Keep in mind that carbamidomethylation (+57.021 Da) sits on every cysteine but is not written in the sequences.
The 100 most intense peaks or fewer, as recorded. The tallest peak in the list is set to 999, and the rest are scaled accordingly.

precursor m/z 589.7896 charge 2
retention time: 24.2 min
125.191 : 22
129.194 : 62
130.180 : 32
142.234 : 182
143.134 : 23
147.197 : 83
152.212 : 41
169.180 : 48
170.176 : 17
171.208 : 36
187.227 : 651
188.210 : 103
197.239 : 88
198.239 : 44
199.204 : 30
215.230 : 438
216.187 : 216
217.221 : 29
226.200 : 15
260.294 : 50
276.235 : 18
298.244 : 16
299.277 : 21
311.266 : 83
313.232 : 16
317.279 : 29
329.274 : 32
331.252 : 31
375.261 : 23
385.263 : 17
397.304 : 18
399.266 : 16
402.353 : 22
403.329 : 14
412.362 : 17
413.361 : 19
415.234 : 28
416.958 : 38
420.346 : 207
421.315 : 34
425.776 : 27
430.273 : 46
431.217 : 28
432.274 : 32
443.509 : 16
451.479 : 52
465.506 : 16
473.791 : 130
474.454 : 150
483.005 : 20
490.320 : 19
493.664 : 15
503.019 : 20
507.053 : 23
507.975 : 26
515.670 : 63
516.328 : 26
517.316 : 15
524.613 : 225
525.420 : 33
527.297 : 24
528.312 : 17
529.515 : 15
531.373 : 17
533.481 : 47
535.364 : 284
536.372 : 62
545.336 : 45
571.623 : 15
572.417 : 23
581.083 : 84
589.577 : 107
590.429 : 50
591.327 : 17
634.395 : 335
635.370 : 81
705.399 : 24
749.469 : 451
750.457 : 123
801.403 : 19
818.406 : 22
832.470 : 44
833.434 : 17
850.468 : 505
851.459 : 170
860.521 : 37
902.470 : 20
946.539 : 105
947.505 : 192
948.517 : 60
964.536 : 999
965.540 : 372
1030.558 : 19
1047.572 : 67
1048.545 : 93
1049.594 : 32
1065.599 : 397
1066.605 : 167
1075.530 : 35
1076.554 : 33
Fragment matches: no assignments
Peptide matches:
1) ITNTDVDCLK, toss-up, 60%

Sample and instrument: The sample: run type: standard. How were the ions fragmented? By HCD. Sample: chemically synthesised peptides.